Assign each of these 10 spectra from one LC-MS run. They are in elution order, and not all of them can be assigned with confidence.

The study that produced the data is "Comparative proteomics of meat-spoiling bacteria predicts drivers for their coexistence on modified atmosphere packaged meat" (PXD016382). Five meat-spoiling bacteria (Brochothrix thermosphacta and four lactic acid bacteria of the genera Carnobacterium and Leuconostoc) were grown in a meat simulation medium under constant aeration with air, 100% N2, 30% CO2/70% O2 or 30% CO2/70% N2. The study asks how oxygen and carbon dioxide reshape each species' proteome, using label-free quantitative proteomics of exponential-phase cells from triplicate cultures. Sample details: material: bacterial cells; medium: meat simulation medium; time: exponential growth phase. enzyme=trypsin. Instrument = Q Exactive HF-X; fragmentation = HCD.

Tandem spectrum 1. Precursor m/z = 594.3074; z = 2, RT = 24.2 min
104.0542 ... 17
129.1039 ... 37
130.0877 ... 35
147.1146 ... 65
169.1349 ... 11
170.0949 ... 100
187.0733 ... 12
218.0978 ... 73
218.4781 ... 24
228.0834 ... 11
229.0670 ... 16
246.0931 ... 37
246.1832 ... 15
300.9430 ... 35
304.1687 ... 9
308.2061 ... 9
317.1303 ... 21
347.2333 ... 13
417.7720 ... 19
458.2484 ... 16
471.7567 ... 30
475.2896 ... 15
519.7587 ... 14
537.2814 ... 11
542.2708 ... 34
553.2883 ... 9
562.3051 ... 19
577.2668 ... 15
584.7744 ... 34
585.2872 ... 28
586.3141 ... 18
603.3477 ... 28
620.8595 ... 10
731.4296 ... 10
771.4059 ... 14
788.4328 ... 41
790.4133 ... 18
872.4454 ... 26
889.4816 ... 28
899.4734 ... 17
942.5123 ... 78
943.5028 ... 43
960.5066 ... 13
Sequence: no reliable match

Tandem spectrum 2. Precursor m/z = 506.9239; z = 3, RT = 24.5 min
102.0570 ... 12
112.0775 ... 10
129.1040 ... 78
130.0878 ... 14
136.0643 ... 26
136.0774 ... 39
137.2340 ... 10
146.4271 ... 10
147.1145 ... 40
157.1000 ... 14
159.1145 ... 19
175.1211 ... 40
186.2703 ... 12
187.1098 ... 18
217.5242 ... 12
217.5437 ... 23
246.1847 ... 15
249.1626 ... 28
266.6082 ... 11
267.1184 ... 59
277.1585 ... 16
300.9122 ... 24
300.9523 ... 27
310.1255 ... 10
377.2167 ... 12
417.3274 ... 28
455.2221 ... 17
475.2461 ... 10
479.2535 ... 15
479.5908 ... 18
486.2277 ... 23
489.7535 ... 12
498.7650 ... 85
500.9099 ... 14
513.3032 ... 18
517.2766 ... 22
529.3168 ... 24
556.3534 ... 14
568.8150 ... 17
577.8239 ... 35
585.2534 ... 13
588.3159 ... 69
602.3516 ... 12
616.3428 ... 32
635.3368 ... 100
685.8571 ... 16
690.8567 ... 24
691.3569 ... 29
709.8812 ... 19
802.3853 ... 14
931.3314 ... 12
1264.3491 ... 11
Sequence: no reliable match

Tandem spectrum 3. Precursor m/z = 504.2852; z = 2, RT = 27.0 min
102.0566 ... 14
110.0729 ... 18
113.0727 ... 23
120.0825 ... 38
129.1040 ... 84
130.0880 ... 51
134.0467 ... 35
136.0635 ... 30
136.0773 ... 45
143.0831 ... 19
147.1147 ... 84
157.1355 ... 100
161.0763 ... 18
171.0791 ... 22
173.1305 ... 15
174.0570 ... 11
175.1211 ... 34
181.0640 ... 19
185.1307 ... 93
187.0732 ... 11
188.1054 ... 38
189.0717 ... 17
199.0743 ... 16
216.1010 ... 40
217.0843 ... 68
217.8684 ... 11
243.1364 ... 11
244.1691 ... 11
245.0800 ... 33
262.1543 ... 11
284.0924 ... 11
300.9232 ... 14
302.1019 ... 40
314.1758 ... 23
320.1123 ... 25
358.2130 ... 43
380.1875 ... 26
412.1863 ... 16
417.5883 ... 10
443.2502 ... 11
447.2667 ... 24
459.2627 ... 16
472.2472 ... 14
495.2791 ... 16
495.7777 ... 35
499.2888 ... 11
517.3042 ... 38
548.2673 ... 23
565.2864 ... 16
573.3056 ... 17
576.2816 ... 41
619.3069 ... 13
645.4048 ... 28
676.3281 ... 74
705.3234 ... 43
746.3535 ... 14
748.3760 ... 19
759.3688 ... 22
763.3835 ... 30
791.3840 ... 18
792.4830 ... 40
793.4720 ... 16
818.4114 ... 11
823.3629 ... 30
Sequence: NTFKGEAIK (strong)
Fragment assignments: E immonium (102.0566), F immonium (120.0825), y1-H2O (129.1040), y1-NH3 (130.0880), y1 (147.1147), a2 (188.1054), b2-NH3 (199.0743), b2 (216.1010), EAI internal (314.1758), y4-NH3 (443.2502), y8++ (447.2667), precursor-H2O++ (495.2791), precursor-NH3++ (495.7777), y5-H2O (499.2888), y5 (517.3042), y6 (645.4048), b7 (748.3760), y7 (792.4830)

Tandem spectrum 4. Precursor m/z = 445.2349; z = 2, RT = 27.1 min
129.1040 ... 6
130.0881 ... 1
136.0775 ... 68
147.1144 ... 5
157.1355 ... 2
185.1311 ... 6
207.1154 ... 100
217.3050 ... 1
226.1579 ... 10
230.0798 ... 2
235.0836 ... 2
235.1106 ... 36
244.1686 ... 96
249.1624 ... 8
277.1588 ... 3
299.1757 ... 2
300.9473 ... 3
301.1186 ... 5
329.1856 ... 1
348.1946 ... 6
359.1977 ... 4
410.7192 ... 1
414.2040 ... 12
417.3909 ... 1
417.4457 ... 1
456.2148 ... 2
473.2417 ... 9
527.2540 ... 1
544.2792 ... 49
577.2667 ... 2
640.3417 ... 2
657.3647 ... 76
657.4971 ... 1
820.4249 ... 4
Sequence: unknown

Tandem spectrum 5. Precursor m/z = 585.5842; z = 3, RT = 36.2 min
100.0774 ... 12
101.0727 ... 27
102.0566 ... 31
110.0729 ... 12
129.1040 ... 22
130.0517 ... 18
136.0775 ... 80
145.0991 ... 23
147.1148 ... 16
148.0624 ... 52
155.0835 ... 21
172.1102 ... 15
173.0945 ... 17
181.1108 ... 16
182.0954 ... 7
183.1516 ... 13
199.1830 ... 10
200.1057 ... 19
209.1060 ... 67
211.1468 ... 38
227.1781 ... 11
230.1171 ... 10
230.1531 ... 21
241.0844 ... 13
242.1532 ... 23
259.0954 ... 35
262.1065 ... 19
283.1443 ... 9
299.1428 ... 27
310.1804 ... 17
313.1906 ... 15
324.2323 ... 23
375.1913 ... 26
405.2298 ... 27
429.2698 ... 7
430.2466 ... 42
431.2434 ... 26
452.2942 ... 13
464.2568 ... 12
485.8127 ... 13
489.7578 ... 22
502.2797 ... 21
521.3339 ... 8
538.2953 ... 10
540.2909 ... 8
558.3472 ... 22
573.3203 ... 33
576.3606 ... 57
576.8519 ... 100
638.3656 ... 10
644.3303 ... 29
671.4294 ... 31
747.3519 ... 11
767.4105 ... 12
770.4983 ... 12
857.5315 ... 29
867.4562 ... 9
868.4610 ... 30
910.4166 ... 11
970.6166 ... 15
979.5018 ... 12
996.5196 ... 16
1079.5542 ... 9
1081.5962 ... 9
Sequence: YYGSNMEYYDANHK (weak)
Fragment assignments: H immonium (110.0729), Y immonium (136.0775), y1 (147.1148), a2 (299.1428), y6 (747.3519), y7 (910.4166)

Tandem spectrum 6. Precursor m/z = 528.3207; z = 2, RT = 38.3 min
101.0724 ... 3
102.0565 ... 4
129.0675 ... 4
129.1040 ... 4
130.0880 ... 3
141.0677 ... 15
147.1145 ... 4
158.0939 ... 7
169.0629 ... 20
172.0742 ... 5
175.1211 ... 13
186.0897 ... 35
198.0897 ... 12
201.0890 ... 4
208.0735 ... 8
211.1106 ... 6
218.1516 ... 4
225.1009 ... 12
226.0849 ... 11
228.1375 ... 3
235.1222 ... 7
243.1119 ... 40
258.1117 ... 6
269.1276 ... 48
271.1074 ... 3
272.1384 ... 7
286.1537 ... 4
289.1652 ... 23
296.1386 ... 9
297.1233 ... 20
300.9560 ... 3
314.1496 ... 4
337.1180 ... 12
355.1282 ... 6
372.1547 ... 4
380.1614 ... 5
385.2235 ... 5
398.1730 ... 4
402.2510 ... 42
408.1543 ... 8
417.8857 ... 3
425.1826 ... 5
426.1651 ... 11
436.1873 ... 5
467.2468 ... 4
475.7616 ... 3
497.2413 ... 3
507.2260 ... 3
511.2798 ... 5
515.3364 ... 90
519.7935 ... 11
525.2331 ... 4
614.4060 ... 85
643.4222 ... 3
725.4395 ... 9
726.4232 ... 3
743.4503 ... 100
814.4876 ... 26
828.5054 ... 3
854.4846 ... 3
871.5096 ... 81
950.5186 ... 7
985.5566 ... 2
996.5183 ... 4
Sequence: no confident match

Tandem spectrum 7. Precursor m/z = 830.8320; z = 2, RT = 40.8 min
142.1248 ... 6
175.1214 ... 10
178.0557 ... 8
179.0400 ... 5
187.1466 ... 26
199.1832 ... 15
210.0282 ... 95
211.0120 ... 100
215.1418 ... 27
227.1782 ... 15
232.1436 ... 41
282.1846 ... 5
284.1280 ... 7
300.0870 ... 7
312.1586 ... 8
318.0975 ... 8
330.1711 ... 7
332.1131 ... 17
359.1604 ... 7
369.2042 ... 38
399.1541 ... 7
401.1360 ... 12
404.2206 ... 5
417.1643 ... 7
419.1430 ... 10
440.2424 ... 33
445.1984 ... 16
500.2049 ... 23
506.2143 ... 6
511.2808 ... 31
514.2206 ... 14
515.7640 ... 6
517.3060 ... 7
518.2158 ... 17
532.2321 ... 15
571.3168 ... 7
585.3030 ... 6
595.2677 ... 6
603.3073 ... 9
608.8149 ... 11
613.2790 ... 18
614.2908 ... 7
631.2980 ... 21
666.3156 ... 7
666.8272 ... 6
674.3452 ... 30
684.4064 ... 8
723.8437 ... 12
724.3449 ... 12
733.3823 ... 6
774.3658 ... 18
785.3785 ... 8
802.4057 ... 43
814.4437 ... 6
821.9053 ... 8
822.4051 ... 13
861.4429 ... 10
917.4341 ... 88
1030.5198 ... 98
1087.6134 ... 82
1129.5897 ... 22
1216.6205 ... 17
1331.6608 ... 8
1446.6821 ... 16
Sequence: unidentified

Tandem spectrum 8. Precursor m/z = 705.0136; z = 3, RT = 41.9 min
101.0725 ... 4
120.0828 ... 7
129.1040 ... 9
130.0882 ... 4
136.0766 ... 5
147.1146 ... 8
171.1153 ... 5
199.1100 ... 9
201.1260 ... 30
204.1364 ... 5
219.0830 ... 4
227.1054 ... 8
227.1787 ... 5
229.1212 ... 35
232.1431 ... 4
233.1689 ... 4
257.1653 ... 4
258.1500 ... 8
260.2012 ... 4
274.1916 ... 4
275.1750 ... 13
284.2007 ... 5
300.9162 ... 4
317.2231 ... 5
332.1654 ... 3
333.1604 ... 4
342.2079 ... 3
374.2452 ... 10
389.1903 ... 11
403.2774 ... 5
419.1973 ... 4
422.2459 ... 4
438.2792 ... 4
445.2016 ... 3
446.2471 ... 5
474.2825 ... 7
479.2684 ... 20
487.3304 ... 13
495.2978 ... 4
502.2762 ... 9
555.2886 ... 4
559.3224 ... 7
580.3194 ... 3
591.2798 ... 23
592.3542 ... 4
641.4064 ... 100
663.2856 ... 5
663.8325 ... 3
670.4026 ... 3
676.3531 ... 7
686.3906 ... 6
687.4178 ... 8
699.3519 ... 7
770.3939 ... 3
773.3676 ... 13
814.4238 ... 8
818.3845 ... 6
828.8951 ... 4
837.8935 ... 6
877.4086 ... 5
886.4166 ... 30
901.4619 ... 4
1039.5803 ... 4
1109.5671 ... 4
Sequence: DLLPEGYTNAHSPHGEFTK (strong)
Fragment assignments: F immonium (120.0828), y1-H2O (129.1040), y1-NH3 (130.0882), Y immonium (136.0766), y1 (147.1146), a2 (201.1260), b2 (229.1212), b3 (342.2079), y16+++ (591.2798), y14++ (773.3676), y15++ (837.8935), y16-H2O++ (877.4086), y16++ (886.4166)

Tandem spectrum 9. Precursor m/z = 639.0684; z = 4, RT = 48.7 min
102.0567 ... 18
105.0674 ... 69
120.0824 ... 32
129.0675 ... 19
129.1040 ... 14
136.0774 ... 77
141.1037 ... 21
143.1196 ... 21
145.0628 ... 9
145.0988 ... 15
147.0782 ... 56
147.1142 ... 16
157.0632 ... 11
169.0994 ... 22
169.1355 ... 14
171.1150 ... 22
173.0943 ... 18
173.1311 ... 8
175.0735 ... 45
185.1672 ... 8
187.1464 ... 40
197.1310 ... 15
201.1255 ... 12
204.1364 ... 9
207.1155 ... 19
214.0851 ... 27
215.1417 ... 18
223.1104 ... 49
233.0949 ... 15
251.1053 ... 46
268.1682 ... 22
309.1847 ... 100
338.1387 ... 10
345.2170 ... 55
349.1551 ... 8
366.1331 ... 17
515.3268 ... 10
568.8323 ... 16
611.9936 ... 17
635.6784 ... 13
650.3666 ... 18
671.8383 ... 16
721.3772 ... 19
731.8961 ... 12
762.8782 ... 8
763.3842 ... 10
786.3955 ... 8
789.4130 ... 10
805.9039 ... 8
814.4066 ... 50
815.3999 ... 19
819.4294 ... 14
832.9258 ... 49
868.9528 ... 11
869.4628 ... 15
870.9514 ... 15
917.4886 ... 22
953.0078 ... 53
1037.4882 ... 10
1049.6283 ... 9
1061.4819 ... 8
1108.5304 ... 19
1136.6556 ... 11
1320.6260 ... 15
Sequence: none found

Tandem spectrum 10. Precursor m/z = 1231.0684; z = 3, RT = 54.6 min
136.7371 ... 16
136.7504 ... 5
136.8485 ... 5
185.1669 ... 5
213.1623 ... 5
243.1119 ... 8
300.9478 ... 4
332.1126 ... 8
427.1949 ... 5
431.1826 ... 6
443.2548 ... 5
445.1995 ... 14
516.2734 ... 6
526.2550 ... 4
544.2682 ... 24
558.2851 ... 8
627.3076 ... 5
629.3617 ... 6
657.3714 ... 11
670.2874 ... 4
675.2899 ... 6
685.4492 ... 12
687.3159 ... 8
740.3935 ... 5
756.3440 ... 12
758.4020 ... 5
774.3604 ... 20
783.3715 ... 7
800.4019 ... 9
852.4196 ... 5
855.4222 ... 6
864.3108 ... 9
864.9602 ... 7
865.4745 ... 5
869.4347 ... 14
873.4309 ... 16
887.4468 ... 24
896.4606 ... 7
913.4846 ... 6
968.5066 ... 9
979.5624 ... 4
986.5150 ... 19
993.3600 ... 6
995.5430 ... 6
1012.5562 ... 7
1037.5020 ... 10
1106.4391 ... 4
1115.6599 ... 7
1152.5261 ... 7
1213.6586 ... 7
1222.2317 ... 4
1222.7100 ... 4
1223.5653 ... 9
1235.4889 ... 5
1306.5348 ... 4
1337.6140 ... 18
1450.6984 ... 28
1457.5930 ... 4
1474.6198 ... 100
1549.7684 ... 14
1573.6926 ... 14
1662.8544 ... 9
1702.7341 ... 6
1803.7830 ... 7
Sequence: no confident match